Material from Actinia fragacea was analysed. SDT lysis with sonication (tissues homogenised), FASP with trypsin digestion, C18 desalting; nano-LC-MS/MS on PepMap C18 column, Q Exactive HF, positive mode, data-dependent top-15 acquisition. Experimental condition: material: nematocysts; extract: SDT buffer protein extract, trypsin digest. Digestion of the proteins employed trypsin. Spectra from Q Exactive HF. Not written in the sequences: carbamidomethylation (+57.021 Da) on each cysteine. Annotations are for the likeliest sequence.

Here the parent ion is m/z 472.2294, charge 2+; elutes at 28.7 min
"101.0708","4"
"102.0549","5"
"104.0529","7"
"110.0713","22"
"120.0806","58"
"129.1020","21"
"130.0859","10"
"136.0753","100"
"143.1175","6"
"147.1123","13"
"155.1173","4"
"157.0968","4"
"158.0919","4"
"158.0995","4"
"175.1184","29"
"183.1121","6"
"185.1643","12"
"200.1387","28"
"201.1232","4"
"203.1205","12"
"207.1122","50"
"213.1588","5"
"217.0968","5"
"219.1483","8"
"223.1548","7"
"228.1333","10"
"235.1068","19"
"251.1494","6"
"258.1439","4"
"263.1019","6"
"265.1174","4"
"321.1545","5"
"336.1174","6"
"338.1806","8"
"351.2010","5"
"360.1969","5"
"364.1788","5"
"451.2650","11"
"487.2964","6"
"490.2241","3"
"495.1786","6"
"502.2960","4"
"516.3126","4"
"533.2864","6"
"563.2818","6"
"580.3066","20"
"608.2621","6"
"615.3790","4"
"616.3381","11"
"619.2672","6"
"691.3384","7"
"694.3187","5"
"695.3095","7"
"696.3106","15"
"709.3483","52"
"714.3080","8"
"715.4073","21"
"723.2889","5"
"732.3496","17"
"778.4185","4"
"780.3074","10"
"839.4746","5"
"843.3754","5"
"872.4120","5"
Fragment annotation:
102.05 immonium E
136.08 immonium Y
158.09 y1-NH3
175.12 y1
207.11 a2
217.10 b2-H2O
235.11 b2
321.15 y2-NH3
338.18 y2
451.27 y3
563.28 y4-NH3
580.31 y4
691.34 y5-H2O
709.35 y5
872.41 y6
Rank 1: AYEELYR (prob. 99%)
Mods: none | Elemental formula: C43H62N10O14 | Calculated mass: 942.4447 Da | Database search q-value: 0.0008 | Observed mass: 942.444 Da | Stretches of unproven order: none